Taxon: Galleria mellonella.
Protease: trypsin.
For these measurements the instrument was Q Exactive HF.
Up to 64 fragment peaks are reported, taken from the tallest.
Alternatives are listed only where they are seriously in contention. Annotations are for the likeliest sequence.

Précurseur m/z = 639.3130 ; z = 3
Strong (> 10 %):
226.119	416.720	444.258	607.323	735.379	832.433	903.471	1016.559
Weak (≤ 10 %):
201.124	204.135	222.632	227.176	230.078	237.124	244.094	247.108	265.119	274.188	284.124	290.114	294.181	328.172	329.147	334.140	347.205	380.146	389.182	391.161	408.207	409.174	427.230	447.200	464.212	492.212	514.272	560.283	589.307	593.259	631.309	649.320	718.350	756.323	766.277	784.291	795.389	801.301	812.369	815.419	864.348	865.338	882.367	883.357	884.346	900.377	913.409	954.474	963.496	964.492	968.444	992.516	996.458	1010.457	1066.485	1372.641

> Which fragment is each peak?
y3 +TAR	347.205
y4 +P	444.258
y4++	222.632
y5 +Y	607.323
y6 +Q	735.379
y7 +P	832.433
y7++	416.720
y8 +A	903.471
y9 +L	1016.559
b4	409.174
b7 +YDN	801.301
b8 +V	900.377
y4-NH3	427.230
y5-H2O	589.307
y6-NH3	718.350
y7-NH3++	408.207
b3-H2O	290.114
b4-H2O	391.161
b8-H2O	882.367
b8-NH3	883.357
b10-H2O	1066.485
internal PQ	226.119
internal DN	230.078
internal YT-CO	237.124
internal YT-H2O	247.108
internal YT	265.119
internal DNV	329.147
internal TYD	380.146
internal PQY	389.182
internal YDNV	492.212

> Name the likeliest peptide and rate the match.
#1 GSYTYDNVLAPQYPTAR [confident]

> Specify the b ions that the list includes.
b4, b7 and b8.

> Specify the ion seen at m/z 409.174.
The peak at m/z 409.174 is b4: the first 4 residues (GSYT), charge 1+.